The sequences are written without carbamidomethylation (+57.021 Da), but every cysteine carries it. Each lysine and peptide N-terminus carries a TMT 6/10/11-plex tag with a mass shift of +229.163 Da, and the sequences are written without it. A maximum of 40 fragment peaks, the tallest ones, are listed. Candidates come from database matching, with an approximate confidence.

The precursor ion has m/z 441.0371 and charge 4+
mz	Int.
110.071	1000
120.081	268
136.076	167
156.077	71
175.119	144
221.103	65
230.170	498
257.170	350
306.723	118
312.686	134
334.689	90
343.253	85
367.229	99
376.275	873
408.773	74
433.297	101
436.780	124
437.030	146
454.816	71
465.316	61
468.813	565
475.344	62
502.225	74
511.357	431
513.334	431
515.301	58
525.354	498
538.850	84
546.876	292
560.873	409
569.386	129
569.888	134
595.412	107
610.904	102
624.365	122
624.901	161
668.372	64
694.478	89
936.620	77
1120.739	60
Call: LLRVPAGLAQHK [99%]
Monoisotopic mass: 1760.1191 Da; Error: +0.1 ppm; Bond coverage: 7 of 11; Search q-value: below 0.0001; Protein's organism: Mus musculus
Peak labels:
ion	m/z
y1	376.28
y2	513.33
y2++	257.17
b1	343.25
b3++	306.72
b7	936.62
b7++	468.81
b8++	525.35
b9	1120.74
b9++	560.87
b10++	624.90
y3-NH3	624.37
y3-NH3++	312.69
b3-NH3	595.41
b4-NH3	694.48
precursor-NH3++++	436.78
imm(H)	110.07
cleaved tag	230.17
precursor-NH3++++ iso1	437.03

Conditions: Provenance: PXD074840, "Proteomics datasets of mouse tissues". Sample organism: Mus musculus. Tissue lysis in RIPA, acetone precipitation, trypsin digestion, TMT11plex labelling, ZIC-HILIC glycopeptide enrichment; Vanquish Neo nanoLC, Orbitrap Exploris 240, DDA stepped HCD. Recorded for this sample: strain: C57BL/6N; sex: male and female mixed in TMT set. Proteolysis: trypsin. These are HCD spectra acquired on Orbitrap Exploris 240.